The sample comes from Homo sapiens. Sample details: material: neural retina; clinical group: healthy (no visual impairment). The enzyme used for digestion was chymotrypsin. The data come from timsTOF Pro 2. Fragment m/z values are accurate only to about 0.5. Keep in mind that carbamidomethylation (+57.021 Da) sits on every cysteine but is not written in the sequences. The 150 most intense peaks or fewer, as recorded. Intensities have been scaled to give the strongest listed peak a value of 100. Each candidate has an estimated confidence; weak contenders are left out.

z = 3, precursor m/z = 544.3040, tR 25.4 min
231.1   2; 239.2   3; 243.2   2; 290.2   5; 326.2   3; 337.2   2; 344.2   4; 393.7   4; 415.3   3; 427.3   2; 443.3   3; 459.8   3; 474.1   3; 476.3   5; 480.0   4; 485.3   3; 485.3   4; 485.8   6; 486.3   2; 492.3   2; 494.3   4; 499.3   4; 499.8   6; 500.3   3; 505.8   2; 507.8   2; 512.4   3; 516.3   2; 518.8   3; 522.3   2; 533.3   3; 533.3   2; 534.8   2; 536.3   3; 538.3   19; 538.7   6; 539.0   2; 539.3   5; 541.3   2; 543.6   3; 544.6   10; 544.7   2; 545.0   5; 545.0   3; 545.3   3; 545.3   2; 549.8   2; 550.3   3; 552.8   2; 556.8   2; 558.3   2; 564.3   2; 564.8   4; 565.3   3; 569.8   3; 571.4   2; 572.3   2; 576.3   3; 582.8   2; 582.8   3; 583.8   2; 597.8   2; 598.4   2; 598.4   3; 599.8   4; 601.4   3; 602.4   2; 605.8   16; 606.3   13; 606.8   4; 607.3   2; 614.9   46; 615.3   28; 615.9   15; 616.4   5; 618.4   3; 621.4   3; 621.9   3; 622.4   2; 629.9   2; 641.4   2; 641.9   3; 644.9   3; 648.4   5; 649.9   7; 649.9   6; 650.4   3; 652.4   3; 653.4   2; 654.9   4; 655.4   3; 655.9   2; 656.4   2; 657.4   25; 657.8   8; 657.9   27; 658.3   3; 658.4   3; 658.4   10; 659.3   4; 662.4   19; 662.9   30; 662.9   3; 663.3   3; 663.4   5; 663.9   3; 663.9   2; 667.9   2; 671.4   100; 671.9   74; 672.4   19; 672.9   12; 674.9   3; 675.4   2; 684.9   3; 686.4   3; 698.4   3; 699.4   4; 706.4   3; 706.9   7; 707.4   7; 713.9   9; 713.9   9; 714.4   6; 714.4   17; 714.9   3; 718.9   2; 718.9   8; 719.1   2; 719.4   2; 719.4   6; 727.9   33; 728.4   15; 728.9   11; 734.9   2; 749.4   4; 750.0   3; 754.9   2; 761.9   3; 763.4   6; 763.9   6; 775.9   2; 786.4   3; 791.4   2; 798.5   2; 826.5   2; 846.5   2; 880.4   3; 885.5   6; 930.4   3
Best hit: KGAGTNEKVLTEIIAS
P(correct): 99%
Modifications: none; Formula: C70H123N19O25; Theoretical neutral mass: 1629.8938 Da; Precursor mass error: -2.2 ppm; Bonds covered: 4 of 15; Organism: Homo sapiens; Order not fixed by the main ion series: K1-E7, K8-E12, A15-S16
Annotation: 538.3 is precursor-H2O+++, 614.9 is b12++, 657.9 is b7, 671.4 is b13++, 727.9 is b14++